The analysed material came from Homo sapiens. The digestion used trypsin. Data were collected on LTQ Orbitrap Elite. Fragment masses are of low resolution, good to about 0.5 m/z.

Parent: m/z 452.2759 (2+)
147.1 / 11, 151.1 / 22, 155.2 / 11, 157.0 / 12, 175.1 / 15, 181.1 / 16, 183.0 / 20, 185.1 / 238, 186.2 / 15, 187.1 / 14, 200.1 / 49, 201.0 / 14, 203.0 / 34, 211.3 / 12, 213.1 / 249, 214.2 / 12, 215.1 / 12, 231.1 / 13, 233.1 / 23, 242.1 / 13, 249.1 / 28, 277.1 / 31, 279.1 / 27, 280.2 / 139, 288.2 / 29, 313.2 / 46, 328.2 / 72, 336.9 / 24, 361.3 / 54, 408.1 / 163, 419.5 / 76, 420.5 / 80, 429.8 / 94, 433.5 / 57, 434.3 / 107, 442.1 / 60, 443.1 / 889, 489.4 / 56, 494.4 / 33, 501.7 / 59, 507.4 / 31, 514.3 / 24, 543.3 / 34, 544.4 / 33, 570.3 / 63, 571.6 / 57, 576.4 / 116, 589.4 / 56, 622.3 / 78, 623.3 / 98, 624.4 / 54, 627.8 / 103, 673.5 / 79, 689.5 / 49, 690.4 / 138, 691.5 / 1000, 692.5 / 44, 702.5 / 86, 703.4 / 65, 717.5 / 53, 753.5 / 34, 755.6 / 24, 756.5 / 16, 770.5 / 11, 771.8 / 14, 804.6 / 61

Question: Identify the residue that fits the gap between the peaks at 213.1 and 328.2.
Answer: The gap equals 115.1 and corresponds to aspartate (D), which has a residue mass of 115.0.

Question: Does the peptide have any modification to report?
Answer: Yes. Mods: a SILAC label on K9.

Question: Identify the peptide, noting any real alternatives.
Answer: VLDSGAPIK(+4)
Confidence: confident

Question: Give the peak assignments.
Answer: y7 = 691.5, precursor-H2O^2+ = 443.1, b2 = 213.1, a2 = 185.1, y6 = 576.4, b7-NH3 = 623.3, y7-H2O = 673.5, b7-H2O = 622.3, b3 = 328.2, y8 = 804.6, y5 = 489.4, y3 = 361.3, y7 M+1 = 692.5, b6 = 543.3, b8 = 753.5, y1 = 151.1

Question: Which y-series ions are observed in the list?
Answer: y1, y3, y5, y6, y7 and y8.

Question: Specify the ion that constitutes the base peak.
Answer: m/z 691.5 is assigned as y7, that is, the last 7 residues (DSGAPIK), charge 1+.

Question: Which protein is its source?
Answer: ATP synthase F(1) complex subunit beta, mitochondrial (ATP5F1B, P06576), residues 125 to 133.

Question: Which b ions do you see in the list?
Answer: b2, b3, b6 and b8.